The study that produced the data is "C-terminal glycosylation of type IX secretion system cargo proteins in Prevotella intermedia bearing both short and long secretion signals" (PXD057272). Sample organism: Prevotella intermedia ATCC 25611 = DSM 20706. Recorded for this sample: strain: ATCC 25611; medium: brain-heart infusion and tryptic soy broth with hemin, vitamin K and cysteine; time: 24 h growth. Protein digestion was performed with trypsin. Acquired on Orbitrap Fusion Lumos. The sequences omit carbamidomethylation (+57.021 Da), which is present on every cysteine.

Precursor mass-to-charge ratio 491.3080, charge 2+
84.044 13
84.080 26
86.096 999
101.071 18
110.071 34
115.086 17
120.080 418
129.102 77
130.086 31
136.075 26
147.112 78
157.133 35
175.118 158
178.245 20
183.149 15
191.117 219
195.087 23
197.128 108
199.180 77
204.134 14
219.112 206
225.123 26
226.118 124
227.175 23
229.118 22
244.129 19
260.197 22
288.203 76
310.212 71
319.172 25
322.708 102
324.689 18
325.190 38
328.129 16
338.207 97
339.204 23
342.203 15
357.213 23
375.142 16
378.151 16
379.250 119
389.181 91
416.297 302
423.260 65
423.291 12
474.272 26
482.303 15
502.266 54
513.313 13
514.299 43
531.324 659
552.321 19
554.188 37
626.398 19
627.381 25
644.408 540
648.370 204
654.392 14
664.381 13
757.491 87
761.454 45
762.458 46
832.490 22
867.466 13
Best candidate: (-17.03)-QLIIDKIR 99%
Modified residues: cyclisation to pyroglutamate on the N-terminus
Precursor error: -0.4 ppm
Matched intensity: 63%
Bonds covered: 6 of 7
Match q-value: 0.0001
Observed mass: 980.601 Da
Order not shown by the fragments: Q1-L2
Identified fragments:
- 175.118: y1
- 288.203: y2
- 416.297: y3
- 531.324: y4
- 644.408: y5
- 322.708: y5++
- 757.491: y6
- 379.250: y6++
- 225.123: b2
- 338.207: b3
- 513.313: y4-H2O
- 514.299: y4-NH3
- 626.398: y5-H2O
- 627.381: y5-NH3
- 84.044: a1
- 197.128: a2
- 310.212: a3
- 482.303: precursor-H2O++
- 199.180: int LI-CO
- 227.175: int LI
- 229.118: int ID
- 244.129: int DK
- 342.203: int IID
- 357.213: int IDK
- 84.080: Imm-K-NH3
- 86.096: Imm-L/I
- 101.071: Imm-Q
Likely interfering peptide: FALPQYLK (2+, m/z 490.28): y1 147.112, b2 219.112, y2 260.197, y3 423.260, y5 648.370, y6 761.454, y7 832.490